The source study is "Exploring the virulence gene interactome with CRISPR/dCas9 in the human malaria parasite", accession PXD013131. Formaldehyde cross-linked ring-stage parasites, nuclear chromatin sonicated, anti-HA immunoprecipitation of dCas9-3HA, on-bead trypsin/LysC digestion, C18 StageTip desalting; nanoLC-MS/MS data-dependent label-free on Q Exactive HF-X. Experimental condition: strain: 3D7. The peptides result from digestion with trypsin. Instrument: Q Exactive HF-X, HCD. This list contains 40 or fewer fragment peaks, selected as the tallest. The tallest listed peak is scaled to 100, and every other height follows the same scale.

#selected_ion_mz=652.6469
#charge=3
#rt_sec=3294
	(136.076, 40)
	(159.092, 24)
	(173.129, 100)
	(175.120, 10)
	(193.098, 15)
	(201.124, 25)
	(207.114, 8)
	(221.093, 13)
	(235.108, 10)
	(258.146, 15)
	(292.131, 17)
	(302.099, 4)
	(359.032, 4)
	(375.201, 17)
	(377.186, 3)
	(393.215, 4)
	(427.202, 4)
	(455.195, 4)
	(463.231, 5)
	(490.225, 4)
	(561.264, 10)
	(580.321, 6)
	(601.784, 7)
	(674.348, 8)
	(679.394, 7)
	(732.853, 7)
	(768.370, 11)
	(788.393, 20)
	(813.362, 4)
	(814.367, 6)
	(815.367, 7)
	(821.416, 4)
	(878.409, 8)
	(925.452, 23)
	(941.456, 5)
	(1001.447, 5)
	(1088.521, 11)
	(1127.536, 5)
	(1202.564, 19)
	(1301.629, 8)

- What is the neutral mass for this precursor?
  1954.919 Da, where the mass equals 3 times (m/z − 1.00728).

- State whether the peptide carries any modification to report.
  No, none to report.

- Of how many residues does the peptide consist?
  A total of 17 residues.

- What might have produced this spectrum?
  {"SLGYAYVNYHNLADAER": "secure, 99%"}

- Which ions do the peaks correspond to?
  136.076 Y immonium, 173.129 a2, 175.120 y1, 193.098 internal-GY-28, 201.124 b2, 207.114 internal-YA-28, 221.093 internal-GY, 235.108 internal-YA, 258.146 b3, 292.131 internal-GYA, 375.201 y3, 377.186 internal-YVN, 455.195 internal-GYAY, 463.231 y8^2, 490.225 y4, 561.264 y5, 601.784 y10^2, 674.348 y6, 732.853 y12^2, 768.370 y13^2, 788.393 y7, 878.409 y15^2, 925.452 y8, 1088.521 y9, 1202.564 y10, 1301.629 y11